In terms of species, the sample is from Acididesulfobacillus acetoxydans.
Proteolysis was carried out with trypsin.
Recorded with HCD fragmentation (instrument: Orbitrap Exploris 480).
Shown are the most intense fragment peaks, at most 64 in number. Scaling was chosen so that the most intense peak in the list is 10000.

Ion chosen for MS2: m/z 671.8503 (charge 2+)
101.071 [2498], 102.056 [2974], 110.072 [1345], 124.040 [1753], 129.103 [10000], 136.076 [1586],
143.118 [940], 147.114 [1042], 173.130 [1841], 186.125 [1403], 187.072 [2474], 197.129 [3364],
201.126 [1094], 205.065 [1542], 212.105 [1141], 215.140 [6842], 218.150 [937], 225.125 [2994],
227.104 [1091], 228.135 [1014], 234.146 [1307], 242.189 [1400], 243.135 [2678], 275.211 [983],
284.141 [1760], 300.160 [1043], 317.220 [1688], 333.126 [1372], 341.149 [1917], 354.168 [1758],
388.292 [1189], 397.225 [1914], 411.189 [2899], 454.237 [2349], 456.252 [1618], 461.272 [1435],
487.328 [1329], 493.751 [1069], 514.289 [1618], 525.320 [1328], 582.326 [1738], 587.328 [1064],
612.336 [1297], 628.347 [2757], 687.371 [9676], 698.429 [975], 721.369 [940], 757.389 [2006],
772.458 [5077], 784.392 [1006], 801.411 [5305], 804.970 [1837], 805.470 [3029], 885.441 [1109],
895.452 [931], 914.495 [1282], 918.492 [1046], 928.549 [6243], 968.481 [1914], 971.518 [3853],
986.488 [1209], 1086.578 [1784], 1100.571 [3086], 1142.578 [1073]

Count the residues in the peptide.
A total of 12 residues.

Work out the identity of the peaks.
102.056 (a1) | 215.140 (a2) | 225.125 (b2-H2O) | 234.146 (y2) | 243.135 (b2) | 341.149 (internal NPE) | 354.168 (b3-H2O) | 411.189 (b4-H2O) | 461.272 (y4) | 582.326 (internal PENLK) | 687.371 (y6) | 784.392 (y7-NH3) | 801.411 (y7) | 914.495 (y8) | 971.518 (y9) | 1100.571 (y10)

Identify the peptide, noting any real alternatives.
ELEGLNPENLKS
Assignment confidence: confident, 99%
Looks chimeric with: GKTQENVQTVGVGDIAVVAK (3+), giving 147.114 (y1) | 186.125 (b2) | 218.150 (y2) | 317.220 (y3) | 487.328 (y5) | 757.389 (b7) | 772.458 (y8) | 885.441 (b8) | 928.549 (y10) | 986.488 (b9) | 1142.578 (b11)